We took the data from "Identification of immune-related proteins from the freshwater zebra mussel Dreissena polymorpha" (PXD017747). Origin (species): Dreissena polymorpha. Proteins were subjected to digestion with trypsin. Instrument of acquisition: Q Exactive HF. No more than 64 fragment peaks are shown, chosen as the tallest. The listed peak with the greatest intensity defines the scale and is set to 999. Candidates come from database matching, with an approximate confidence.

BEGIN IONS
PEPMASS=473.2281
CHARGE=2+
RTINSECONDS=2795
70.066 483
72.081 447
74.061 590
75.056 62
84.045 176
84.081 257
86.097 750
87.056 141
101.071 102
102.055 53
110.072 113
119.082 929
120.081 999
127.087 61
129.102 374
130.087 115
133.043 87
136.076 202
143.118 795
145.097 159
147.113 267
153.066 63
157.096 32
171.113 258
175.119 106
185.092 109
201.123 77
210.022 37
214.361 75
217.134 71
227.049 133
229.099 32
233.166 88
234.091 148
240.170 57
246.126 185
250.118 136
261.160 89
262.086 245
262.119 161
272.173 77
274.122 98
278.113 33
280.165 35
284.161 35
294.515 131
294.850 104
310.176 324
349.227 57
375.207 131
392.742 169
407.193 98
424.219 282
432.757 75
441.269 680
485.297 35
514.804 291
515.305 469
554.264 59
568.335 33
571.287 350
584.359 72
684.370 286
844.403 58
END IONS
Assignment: TC(cam)LFNYK - very strong, 99%
Modified residues: carbamidomethylation on C2
Elemental formula: C43H64N10O12S
Backbone bonds with an ion: 6 of 6
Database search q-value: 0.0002
Protein match: Uncharacterized protein (DPMN_009236, A0A9D4MWM7)
Location: 104-110
Fragment assignments:
74.061: a1
84.081: immonium K-17
86.097: immonium L/I
87.056: immonium N
120.081: immonium F
129.102: y1-18
130.087: y1-17
133.043: immonium C(cam)
136.076: immonium Y
147.113: y1
234.091: a2
262.086: b2
310.176: y2
407.193: y3-17
424.219: y3
554.264: y4-17
571.287: y4
684.370: y5
844.403: y6